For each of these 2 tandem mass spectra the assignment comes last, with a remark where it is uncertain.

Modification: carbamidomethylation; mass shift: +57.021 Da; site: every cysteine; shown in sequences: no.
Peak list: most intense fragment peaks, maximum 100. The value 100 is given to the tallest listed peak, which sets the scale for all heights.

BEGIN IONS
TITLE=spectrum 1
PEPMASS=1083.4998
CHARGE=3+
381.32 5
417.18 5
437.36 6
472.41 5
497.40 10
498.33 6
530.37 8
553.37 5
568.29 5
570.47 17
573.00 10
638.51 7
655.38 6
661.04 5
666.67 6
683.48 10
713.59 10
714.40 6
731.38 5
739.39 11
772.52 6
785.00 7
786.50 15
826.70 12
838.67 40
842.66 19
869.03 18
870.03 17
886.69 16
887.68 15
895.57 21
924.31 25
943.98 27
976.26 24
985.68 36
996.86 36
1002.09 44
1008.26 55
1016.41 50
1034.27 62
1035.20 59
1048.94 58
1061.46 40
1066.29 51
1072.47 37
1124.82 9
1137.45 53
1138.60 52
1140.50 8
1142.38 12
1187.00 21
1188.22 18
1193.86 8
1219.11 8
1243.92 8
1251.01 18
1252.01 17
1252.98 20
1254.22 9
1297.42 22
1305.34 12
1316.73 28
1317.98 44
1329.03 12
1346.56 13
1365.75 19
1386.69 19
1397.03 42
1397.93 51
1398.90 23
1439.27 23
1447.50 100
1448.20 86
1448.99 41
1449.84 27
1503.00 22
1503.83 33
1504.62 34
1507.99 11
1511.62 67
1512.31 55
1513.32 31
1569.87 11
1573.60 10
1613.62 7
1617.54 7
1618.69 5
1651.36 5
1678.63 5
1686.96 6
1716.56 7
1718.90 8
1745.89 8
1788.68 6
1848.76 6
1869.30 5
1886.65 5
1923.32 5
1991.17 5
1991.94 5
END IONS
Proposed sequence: NLQTCMEVLEALYDGSLGDCKEAAEIYR (prob. 90%)
From protein: N-alpha-acetyltransferase 15, NatA auxiliary subunit (NAA15, Q9BXJ9)
Species: Homo sapiens
Identified fragments: y25^2+ at 1447.50, y13 at 1511.62, y20^2+ at 1137.45, y18^2+ at 1016.41, y24^2+ at 1397.03, y23^2+ at 1316.73, y16^2+ at 924.31, b8 at 976.26, y21^2+ at 1187.00, y15^2+ at 842.66, y22^2+ at 1251.01, y9^2+ at 570.47, y14^2+ at 785.00, b6-17 at 731.38

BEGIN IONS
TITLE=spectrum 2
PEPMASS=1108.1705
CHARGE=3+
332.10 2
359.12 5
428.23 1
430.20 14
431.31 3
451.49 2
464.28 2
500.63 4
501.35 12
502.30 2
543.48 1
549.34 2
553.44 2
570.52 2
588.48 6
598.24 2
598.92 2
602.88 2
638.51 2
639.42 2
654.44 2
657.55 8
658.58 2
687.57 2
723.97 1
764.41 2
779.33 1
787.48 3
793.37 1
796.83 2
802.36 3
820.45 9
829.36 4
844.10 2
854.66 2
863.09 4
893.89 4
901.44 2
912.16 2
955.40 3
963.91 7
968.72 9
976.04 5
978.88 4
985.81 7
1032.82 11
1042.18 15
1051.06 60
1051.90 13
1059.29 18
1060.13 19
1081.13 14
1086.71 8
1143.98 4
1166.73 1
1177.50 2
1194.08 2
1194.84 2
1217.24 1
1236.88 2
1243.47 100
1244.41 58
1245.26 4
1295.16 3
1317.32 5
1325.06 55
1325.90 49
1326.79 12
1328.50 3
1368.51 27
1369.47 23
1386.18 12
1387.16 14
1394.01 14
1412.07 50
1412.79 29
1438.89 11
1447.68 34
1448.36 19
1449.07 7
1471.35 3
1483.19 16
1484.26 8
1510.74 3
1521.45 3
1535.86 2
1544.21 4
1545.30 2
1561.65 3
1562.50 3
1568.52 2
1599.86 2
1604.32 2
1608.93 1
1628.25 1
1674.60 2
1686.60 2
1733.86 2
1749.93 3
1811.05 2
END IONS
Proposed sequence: (ac)-MNAAASSYPM(ox)ASLYVGDLHSDVTEAMLYEK (prob. 75%); else (ac)-MNAAASSYPMASLYVGDLHSDVTEAM(ox)LYEK (prob. 15%)
Identified fragments for the first candidate: y22^2+ at 1243.47, y23^2+ at 1325.06, y25^2+ at 1412.07, y24^2+ at 1368.51, y18^2+ at 1042.18, b4 at 430.20, b5 at 501.35, b26^2+ at 1386.18, b8-18 at 820.45, y17^3+ at 657.55, y17^2+ at 985.81, b3 at 359.12, b4 13C at 431.31, y15^2+ at 854.66, b5 13C at 502.30, y21^2+ at 1194.84, y13 at 1535.86

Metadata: Organisms in this study: Homo sapiens and Mus musculus. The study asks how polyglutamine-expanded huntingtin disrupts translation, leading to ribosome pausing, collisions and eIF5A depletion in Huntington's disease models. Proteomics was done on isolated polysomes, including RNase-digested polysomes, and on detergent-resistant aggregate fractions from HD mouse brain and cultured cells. Proteolysis was carried out with trypsin. The fragment scans are low resolution (about ±0.5 m/z).